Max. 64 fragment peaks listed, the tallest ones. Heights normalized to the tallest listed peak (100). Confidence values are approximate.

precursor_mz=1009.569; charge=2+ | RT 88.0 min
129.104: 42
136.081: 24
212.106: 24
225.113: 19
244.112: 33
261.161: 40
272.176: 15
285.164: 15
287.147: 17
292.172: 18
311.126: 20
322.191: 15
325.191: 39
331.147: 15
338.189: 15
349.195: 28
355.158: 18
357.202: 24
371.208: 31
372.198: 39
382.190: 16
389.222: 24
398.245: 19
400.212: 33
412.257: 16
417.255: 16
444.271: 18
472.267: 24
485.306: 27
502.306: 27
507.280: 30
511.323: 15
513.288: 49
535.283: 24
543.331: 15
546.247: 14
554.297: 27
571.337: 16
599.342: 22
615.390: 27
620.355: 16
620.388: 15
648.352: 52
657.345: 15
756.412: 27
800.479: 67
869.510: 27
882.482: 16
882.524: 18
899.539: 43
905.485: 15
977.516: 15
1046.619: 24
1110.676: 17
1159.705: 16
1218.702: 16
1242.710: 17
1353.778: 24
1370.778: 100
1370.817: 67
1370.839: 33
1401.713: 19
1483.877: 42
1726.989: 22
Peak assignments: 261.161 is y2 +NK, 389.222 is y3 +Q, 502.306 is y4 +L, 615.390 is y5 +L, 800.479 is y7 +GQ, 899.539 is y8 +V, 1046.619 is y9 +F, 1159.705 is y10 +L, 1370.778 is y12 +PN, 1483.877 is y13 +L, 1726.989 is y15 +GW, 292.172 is b2 +YK, 349.195 is b3 +G, 535.283 is b4 +W, 648.352 is b5 +L, 1218.702 is b10, 129.104 is y1-18, 371.208 is y3-18, 372.198 is y3-17, 882.524 is y8-17, 1353.778 is y12-17, 507.280 is a4, 325.191 is internal LPN, 398.245 is internal VGQL, 417.255 is internal LFVG
Possible sequences:
  YKGWLPNLFVGQLLQNK - secure, 99%
Mods: none; Backbone bonds with an ion: 12 of 16; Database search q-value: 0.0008; Neutral mass: 2017.123 Da

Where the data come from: The specimen is from Chlamydomonas reinhardtii. The study develops a chemical proteomic method that uses the thiol-specific probe N-propargylmaleimide to label reactive cysteines and quantify site-specific cysteine reactivity. The material is wild-type Chlamydomonas reinhardtii cells grown to mid-log phase. Conditions of this sample: strain: CC-2895 6145c mt-; genotype: wild type; material: cells; medium: Tris-acetate-phosphate (TAP); time: mid-log phase; treatment: N-propargylmaleimide labelling. Enzyme: trypsin. Measured on TripleTOF 5600.